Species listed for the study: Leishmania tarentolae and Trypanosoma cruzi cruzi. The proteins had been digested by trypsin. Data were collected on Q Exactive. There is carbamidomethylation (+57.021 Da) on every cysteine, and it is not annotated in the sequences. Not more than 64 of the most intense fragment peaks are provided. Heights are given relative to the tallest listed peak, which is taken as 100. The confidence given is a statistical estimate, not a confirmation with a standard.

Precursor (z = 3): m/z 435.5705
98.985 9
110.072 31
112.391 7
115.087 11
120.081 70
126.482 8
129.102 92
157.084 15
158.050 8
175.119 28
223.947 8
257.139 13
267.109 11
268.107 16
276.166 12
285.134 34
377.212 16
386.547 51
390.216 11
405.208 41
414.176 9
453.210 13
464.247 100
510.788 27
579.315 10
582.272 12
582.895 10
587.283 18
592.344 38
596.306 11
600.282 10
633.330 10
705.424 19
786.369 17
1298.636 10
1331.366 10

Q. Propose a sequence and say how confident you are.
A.
1. FHESVLKSTTR	0.99

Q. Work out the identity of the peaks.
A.
ion	m/z
immonium H	110.07
immonium F	120.08
y1	175.12
a2	257.14
internal-HE	267.11
y2	276.17
b2	285.13
y3	377.21
y10^3	386.55
b3	414.18
internal-HESV	453.21
y4	464.25
y9^2	510.79
y10^2	579.32
b5-18	582.27
y5	592.34
b5	600.28
y6	705.42